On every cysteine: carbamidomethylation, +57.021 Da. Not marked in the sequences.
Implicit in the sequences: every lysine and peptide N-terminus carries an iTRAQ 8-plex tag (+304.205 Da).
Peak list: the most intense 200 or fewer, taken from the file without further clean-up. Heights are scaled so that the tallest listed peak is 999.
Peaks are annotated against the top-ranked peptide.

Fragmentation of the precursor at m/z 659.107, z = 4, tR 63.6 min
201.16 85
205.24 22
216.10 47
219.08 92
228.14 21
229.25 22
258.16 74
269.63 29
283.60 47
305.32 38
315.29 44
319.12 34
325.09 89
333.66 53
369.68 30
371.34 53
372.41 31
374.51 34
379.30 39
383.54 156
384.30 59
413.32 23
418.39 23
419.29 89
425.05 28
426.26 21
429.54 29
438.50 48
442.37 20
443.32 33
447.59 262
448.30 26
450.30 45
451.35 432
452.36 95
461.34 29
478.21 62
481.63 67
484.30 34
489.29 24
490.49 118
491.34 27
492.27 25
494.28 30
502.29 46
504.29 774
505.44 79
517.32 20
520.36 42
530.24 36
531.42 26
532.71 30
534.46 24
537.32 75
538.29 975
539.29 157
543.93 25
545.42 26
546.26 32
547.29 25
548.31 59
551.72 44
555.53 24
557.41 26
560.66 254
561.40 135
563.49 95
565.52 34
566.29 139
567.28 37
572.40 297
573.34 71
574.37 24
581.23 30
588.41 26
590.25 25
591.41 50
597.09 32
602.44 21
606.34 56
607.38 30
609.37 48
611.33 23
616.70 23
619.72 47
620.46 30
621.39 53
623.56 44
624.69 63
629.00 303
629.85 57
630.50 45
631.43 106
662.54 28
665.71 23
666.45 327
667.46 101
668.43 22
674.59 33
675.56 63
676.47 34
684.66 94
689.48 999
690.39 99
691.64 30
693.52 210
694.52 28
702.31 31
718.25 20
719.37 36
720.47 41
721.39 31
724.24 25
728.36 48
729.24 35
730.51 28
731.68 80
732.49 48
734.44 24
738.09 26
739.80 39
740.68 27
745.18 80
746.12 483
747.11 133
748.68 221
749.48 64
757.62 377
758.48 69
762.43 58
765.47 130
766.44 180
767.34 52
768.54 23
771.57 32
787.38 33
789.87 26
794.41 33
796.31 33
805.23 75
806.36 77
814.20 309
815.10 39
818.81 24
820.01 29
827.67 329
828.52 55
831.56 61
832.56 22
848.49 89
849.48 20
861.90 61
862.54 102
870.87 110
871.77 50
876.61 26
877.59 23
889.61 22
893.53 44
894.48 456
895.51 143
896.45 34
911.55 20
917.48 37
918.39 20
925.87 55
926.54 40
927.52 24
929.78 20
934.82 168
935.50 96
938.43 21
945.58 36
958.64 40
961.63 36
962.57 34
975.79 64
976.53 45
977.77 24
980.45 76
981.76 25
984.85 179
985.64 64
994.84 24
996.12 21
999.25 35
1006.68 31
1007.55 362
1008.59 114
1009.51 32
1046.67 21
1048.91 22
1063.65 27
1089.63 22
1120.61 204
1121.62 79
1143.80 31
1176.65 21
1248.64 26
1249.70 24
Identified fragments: 451.35 is y1 | 666.45 is y3 | 765.47 is y4 | 893.53 is y5 | 572.40 is y7^2 | 629.00 is y8^2 | 693.52 is y9^2 | 757.62 is y10^2 | 814.20 is y11^2 | 419.29 is b1 | 566.29 is b2 | 766.44 is b4 | 894.48 is b5 | 1007.55 is b6 | 504.29 is b6^2 | 1120.61 is b7 | 1248.64 is b8 | 689.48 is b9^2 | 746.12 is b10^2 | 827.67 is b11^2 | 984.85 is b14^2 | 538.29 is y2 or a2 | 870.87 is b12^2 or y12^2 | 934.82 is y13^2 or b13^2 | 452.36 is y1 M+1 | 567.28 is b2 M+1 | 667.46 is y3 M+1 | 767.34 is b4 M+1 | 895.51 is b5 M+1 | 1008.59 is b6 M+1 | 1121.62 is b7 M+1 | 1249.70 is b8 M+1
Shortlist:
- NM[+15.9949]AEQIIQEIYSQVQSK - 99%
Theoretical neutral mass: 2632.3992 Da | Share of listed intensity explained: 52% | From protein: Transketolase (Tkt, P50137) | Location: 265-281 | Order taken from the database: A3-E4, Q15-S16

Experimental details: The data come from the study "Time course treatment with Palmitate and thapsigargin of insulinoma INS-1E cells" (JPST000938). Sample: Rattus rattus. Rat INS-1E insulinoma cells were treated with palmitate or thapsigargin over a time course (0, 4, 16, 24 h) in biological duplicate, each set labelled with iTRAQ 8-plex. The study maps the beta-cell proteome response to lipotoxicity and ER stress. The sample: material: INS-1E insulinoma cells; strain: INS-1E. For digestion, trypsin was used. Measured on LTQ Orbitrap Velos (CID). Fragments were measured at unit resolution, so match them within 0.5 m/z.